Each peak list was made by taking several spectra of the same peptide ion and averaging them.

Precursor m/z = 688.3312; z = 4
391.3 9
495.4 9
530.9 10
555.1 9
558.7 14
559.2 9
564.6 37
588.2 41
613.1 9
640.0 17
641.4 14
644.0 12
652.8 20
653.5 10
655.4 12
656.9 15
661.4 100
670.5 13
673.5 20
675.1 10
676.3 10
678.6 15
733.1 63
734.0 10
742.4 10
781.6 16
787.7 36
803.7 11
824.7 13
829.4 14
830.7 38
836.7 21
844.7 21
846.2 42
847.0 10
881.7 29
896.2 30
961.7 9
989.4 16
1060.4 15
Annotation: 391.3: y3 +FPK, 742.4: y6 +SYT, 829.4: y7 +S, 989.4: y8 +C[Carbamidomethyl], 495.4: y8^2, 1060.4: y9 +A, 530.9: y9^2, 644.0: y11^2 +PE, 676.3: b12^2, 733.1: b13^2 +N, 781.6: b14^2 +P, 846.2: b15^2 +E, 564.6: b15^3, 881.7: b16^2 +A, 588.2: b16^3, 961.7: b17^2 +C[Carbamidomethyl], 670.5: b18^3 +S, 787.7: b21^3 +SYT, 655.4: y5 or b6
Peptide candidates:
- ATFHTPFIHLGQNPEAC[Carbamidomethyl]SSYTFPK 0.99
Explained intensity: 49%
Bond coverage: 8 of 23
Residues the ladder does not order: A1-Q12, S19-T21, F22-K24

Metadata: The specimen is from Rattus norvegicus. Fragmentation used: CID. Expect fragment mass errors of up to 0.5 m/z.